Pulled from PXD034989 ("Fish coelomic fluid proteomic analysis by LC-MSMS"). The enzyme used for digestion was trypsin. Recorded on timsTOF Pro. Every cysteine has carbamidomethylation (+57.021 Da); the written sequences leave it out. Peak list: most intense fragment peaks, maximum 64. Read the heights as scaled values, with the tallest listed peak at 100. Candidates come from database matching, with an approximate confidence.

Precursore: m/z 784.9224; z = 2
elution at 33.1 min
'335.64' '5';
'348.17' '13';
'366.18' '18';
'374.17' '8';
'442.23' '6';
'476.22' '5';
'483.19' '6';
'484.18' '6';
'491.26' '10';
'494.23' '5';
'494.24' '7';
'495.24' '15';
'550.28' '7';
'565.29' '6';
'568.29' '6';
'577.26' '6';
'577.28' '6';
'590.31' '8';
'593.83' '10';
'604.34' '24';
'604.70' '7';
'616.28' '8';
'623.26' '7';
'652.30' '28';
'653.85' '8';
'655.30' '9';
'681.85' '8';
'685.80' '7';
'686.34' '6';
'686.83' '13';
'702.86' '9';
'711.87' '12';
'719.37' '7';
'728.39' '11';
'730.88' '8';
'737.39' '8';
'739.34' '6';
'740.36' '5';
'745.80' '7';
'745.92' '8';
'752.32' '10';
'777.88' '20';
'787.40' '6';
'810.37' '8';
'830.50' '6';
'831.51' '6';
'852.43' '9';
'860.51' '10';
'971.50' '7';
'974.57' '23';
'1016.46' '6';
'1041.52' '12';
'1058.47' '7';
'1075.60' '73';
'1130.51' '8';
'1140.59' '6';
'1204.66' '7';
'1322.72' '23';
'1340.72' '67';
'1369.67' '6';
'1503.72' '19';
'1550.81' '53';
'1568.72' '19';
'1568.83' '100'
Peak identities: {"y4+": 491.26, "y5+": 604.34, "y7+": 830.50, "y9+": 974.57, "y10+": 1075.60, "y12+": 1340.72, "y13++": 728.39, "b3+": 366.18, "b4+": 494.24, "b6+": 652.30, "b7+": 739.34, "b8+": 852.43, "b11++": 590.31, "y11-NH3++": 593.83, "y12-H2O+": 1322.72, "y13-H2O++": 719.37, "b3-H2O+": 348.17, "b4-H2O+": 476.22, "b5-H2O+": 577.28, "parent+": 1568.83, "y7+ 13C": 831.51}
Putative peptide: LDHQTGSLIITNTR (prob. 98%)
Mods: none; Share of listed intensity explained: 53%; Bond coverage: 11 of 13; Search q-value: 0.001; Measured neutral mass: 1567.830 Da; Residues the ladder does not order: N12-R14